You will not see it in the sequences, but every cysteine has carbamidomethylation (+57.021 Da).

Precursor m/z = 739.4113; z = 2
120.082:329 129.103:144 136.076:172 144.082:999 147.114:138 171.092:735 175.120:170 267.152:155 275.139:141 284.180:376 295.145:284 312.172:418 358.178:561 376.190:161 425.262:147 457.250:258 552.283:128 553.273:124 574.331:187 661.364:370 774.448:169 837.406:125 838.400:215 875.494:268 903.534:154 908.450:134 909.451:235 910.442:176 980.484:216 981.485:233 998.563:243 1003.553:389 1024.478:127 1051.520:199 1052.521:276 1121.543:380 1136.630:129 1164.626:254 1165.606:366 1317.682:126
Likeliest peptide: (+27.99)-FVTVQTISGTGALR, probability 85%
Modified residues: formylation on the N-terminus
Formula: C65H108N18O21
Theoretical neutral mass: 1476.7936 Da
Matched intensity: 29%
Cleavages seen: 8 of 13
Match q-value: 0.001
Taxon: Homo sapiens
Measured neutral mass: 1476.808 Da
Peaks accounted for: 120.082 = imm(F) | 175.120 = y1 | 275.139 = b2 | 358.178 = b3-H2O | 376.190 = b3 | 457.250 = b4-H2O | 574.331 = y6 | 661.364 = y7 | 774.448 = y8 | 875.494 = y9 | 1003.553 = y10

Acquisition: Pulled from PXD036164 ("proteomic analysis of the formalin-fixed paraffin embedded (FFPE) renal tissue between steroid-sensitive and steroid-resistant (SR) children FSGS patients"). Sample: Homo sapiens. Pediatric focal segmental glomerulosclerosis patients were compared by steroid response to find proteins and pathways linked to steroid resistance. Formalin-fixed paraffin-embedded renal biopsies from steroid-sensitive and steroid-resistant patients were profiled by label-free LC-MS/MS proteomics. The enzyme used for digestion was trypsin. Spectra were acquired by HCD fragmentation; the instrument was Q Exactive HF.